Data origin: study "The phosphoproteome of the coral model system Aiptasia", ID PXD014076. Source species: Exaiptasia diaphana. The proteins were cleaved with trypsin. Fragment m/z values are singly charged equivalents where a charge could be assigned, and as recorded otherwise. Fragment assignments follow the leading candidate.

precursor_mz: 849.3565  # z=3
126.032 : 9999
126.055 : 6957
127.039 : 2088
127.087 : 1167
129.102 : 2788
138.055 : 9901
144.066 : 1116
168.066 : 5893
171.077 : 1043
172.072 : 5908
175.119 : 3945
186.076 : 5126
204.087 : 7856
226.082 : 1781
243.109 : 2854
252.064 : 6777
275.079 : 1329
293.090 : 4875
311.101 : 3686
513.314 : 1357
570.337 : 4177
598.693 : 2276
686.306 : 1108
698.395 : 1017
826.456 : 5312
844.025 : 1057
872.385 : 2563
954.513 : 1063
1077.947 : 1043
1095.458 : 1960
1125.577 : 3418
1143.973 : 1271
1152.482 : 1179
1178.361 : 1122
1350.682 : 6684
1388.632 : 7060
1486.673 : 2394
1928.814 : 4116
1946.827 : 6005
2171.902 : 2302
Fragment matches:
172.072  b2
175.119  y1
226.082  b3-NH3
243.109  b3
513.314  y5
570.337  y6
698.395  y7
826.456  y9
954.513  y10
1095.458  y24++
1125.577  y12
1143.973  y25-NH3++
1152.482  y25++
1178.361  b13-H2O
1350.682  y15
1928.814  y21-H2O
1946.827  y21
2171.902  y24-H2O
Assignment: NGANGADGEAGEDGPAGNQGAQGPAGLR with a calcium ion in place of two protons (+37.947 Da) (unlocalised) - tentative, 40%